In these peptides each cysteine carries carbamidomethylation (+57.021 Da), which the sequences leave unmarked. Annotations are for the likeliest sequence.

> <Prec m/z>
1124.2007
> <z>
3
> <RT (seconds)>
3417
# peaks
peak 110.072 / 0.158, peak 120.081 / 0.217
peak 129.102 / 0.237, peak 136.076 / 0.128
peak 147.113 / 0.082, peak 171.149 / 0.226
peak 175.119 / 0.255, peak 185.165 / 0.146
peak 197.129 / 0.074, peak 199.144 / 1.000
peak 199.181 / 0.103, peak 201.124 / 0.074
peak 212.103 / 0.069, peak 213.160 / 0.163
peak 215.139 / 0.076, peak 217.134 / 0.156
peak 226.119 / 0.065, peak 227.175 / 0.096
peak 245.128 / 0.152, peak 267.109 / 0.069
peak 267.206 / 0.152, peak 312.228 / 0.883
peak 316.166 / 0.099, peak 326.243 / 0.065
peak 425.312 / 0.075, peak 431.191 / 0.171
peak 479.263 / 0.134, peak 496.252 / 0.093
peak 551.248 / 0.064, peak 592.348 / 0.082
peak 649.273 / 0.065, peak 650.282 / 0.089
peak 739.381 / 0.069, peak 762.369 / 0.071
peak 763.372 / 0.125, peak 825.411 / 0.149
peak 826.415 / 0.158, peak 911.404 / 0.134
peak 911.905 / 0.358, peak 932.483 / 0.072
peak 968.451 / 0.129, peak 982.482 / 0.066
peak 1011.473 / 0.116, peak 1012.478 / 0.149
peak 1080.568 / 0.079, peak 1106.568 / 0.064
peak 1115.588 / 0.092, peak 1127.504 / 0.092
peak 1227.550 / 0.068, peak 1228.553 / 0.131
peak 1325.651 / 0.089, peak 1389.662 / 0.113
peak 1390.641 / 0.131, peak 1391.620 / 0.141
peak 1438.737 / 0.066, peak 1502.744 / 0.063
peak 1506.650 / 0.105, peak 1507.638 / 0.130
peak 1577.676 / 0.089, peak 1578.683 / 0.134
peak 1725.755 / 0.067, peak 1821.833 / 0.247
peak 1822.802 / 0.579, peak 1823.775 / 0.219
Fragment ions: 175.12 = y(1); 1389.66 = y(11); 1502.74 = y(12); 213.16 = b(2); 479.26 = b(4); 592.35 = b(5); 739.38 = b(6); 1438.74 = y(12)-64; 982.48 = b(17)-18^2+; 185.17 = a(2); 110.07 = imm. H; 120.08 = imm. F
Interpretation: VIEHIM[Oxidation]EDLDTNADKQLSFEEFIM[Oxidation]LMAR
Probability: 60%
Close rivals: VIEHIM[Oxidation]EDLDTNADKQLSFEEFIMLM[Oxidation]AR (30%)
Too few site-determining ions to place the modification firmly.
Neutral mass: 3369.580 Da

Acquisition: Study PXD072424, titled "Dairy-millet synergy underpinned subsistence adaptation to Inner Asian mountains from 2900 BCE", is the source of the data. Source species: Homo sapiens. Recorded for this sample: material: dental calculus; extract: EDTA demineralization, FASP tryptic digest. Protease: trypsin. Measured on Q Exactive HF.